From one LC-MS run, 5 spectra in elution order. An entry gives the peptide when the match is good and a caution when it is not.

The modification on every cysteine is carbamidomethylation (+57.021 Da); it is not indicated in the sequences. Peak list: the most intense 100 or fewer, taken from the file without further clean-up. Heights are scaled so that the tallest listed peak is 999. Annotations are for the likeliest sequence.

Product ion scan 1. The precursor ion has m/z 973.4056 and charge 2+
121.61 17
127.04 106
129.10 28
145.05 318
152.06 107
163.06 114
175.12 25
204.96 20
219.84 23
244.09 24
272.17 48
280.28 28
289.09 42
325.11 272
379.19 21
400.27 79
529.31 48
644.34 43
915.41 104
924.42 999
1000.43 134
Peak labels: y1 at 175.12; y2 at 272.17; y3 at 400.27; y4 at 529.31; y5 at 644.34; y9-H3PO4 at 1000.43; b3-H2O at 244.09; prec-H3PO4++ at 924.42
Matches: {"SSSISEEKGDS[Phospho]DDEKPR": "likely, 75%", "SSS[Phospho]ISEEKGDSDDEKPR": "long shot, 5%"}
These differ only in where the modification sits.
Observed mass: 1944.797 Da

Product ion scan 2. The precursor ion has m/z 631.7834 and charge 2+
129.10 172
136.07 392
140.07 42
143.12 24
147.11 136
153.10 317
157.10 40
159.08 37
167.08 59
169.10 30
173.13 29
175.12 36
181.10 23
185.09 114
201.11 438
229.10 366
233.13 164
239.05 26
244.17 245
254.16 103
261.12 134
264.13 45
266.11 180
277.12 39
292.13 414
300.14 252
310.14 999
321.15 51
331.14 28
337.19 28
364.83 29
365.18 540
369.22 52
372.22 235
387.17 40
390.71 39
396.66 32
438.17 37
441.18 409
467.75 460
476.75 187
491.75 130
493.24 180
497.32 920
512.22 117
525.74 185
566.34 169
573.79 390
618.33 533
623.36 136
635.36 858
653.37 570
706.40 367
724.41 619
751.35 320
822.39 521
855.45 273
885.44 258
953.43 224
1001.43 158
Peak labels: y1 at 147.11; y2 at 244.17; y4 at 497.32; y6 at 751.35; y7 at 822.39; y8 at 953.43; y9++ at 525.74; b3 at 310.14; b4 at 441.18; b5 at 512.22; y1-H2O at 129.10; y5-H3PO4 at 566.34; y6-H3PO4 at 653.37; y7-H3PO4 at 724.41; y8-H3PO4 at 855.45; y9-H3PO4++ at 476.75; b3-H2O at 292.13; a2 at 185.09; internal AS at 159.08; internal PM-CO at 201.11; internal PM at 229.10; internal PR at 254.16; internal PMA at 300.14; internal PMAS at 387.17
Matches: {"[Gln->pyro-Glu]-QTPMASS[Phospho]PRPK": "near certain, 98%"}
Explained intensity: 56% | Cleavages seen: 7 of 10 | Protein: Heterochromatin protein 1-binding protein 3 (HP1BP3, Q5SSJ5) | Observed mass: 1261.552 Da | Residues the ladder does not order: Q1-T2, S6-S7, P8-R9

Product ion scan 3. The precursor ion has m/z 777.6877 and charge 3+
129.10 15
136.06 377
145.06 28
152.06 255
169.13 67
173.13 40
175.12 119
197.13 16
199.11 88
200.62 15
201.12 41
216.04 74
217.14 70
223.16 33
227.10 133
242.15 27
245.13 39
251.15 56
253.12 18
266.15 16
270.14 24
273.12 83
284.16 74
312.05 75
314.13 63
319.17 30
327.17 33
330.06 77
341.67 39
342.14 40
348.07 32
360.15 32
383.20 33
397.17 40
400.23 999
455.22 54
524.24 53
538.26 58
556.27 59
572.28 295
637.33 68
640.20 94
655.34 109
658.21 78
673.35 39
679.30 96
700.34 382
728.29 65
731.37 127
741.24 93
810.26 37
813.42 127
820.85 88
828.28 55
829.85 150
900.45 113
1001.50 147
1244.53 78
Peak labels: y1 at 175.12; y3 at 400.23; y3++ at 200.62; y5 at 572.28; y6 at 700.34; y7 at 813.42; y8 at 900.45; y9 at 1001.50; y10 at 1244.53; y14++ at 829.85; b2 at 145.06; b3 at 273.12; b4 at 360.15; b7 at 673.35; y3-NH3 at 383.20; y6-H2O++ at 341.67; y14-H2O++ at 820.85; b4-H2O at 342.14; b5-H2O at 455.22; b6-H2O at 556.27; b7-H2O at 655.34; internal VP-CO at 169.13; internal SL-CO at 173.13; internal VP at 197.13; internal PE-CO at 199.11; internal SL at 201.12; internal PE at 227.10; internal IQ at 242.15; internal PES at 314.13; internal PESTY[Phospho] at 658.21; immonium Y(ph) at 216.04
Matches: {"SGQSLTVPESTY[Phospho]TSIQGDPQR": "very likely, 95%"}
Explained intensity: 65% | Cleavages seen: 12 of 20 | Protein: Phosphoprotein associated with glycosphingolipid-enriched microdomains 1 (PAG1, Q9NWQ8) | Observed mass: 2330.041 Da | Residues the ladder does not order: S1-G2, L5-V7, P8-T11, G17-D18, P19-Q20

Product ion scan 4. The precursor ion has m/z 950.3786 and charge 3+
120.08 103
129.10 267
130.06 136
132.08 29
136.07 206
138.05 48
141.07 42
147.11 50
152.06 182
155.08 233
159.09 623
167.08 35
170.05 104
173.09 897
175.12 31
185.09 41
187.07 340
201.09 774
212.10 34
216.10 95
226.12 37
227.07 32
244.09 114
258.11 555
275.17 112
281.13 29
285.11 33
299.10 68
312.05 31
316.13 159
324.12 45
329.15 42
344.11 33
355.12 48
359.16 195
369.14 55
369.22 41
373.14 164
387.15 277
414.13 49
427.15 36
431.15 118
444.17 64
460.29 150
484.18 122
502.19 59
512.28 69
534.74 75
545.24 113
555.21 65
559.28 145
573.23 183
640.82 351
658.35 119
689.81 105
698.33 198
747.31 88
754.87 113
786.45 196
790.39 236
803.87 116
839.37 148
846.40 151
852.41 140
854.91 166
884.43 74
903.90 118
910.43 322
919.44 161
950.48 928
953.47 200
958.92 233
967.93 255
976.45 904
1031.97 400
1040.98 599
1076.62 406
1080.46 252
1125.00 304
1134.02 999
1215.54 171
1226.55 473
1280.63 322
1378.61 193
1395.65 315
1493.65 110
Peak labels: y1 at 147.11; y2 at 275.17; y4 at 460.29; y7 at 884.43; b2 at 201.09; b3 at 258.11; b4 at 387.15; b5 at 573.23; y1-H2O at 129.10; y6-H3PO4 at 658.35; y7-H3PO4 at 786.45; y9-H3PO4++ at 534.74; y10-H3PO4 at 1215.54; y11-H3PO4 at 1378.61; y11-H3PO4++ at 689.81; y12-H3PO4++ at 747.31; y14-H3PO4++ at 839.37; y15-H3PO4++ at 903.90; y16-H3PO4++ at 967.93; b4-H2O at 369.14; a2 at 173.09; a4 at 359.16; a5 at 545.24; internal QEA at 329.15; internal WED at 431.15; internal DQEA at 444.17; immonium F at 120.08; immonium W at 159.09
Matches: {"AEGEWEDQEALDYFS[Phospho]DKES[Phospho]GKQK": "very likely, 95%"}
Explained intensity: 35% | Cleavages seen: 8 of 22 | Protein: Bcl-2-associated transcription factor 1 (BCLAF1, Q9NYF8) | Observed mass: 2848.114 Da | Residues the ladder does not order: A1-E2, E6-D16, K17-S19, G20-K21

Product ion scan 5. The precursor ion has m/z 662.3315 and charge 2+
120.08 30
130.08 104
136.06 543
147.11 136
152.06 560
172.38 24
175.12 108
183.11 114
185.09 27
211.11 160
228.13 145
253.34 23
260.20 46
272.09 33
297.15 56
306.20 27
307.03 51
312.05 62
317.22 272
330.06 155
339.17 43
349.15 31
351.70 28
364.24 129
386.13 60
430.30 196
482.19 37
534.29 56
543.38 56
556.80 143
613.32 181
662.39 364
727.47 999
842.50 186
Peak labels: y1 at 147.11; y2 at 260.20; y3 at 317.22; y4 at 430.30; y5 at 543.38; y7 at 727.47; y7++ at 364.24; y8 at 842.50; b2 at 228.13; y1-NH3 at 130.08; y11-H3PO4++ at 556.80; b2-NH3 at 211.11; b3-H3PO4 at 297.15; internal PS at 185.09
Matches: {"LNS[Phospho]SDPSLIGLK": "very likely, 90%", "LNSS[Phospho]DPSLIGLK": "long shot, 10%"}
These differ only in where the modification sits.
Explained intensity: 51% | Cleavages seen: 8 of 11 | Protein: Probable ATP-dependent RNA helicase DDX20 (DDX20, Q9UHI6) | Observed mass: 1322.648 Da | Residues the ladder does not order: L1-N2, S3-S4, P6-S7

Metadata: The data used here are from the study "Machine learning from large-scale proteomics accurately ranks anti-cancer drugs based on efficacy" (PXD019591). Sample origin: Homo sapiens. Urea lysis, trypsin digestion, Oasis HLB desalting, TiO2 phosphopeptide enrichment; LC-MS/MS on Dionex UltiMate 3000 with Q Exactive Plus, 60 min gradient, data-dependent HCD acquisition. Digest: trypsin. Recorded on Q Exactive Plus.